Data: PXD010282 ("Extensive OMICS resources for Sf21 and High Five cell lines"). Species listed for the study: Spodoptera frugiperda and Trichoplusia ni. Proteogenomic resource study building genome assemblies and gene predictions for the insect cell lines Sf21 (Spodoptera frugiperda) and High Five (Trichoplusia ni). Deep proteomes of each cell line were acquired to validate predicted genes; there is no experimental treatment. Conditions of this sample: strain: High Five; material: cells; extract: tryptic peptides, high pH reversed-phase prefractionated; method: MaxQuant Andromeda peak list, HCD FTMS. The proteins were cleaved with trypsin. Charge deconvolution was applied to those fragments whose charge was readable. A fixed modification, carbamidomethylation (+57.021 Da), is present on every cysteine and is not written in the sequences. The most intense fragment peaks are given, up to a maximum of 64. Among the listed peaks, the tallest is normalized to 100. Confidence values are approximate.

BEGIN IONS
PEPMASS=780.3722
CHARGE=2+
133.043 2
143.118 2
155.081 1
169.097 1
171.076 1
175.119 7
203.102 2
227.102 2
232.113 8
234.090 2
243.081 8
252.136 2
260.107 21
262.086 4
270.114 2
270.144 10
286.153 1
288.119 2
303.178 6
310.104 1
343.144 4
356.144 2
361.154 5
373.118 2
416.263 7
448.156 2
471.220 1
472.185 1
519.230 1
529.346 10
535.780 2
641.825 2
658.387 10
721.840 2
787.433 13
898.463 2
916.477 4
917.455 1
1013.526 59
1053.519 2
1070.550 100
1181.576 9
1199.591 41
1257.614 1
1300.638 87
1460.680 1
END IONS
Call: VCTEGPEEELLQR
Probability: 99%
Precursor error: +0.1 ppm | Matched intensity: 92% | Bonds covered: 12 of 12 | Organism: Trichoplusia ni | Precursor neutral mass: 1558.730 Da
Peaks accounted for:
mz,ion
175.119,y1
303.178,y2
416.263,y3
529.346,y4
658.387,y5
787.433,y6
916.477,y7
1013.526,y8
1070.550,y9
535.780,y9++
1199.591,y10
1300.638,y11
1460.680,y12
260.107,b2
361.154,b3
286.153,y2-NH3
898.463,y7-H2O
1053.519,y9-NH3
1181.576,y10-H2O
641.825,y11-H2O++
721.840,y12-H2O++
343.144,b3-H2O
472.185,b4-H2O
232.113,a2
155.081,int GP
227.102,int PE
234.090,int CT-CO
262.086,int CT
288.119,int TEG
356.144,int PEE
133.043,immonium C(cam)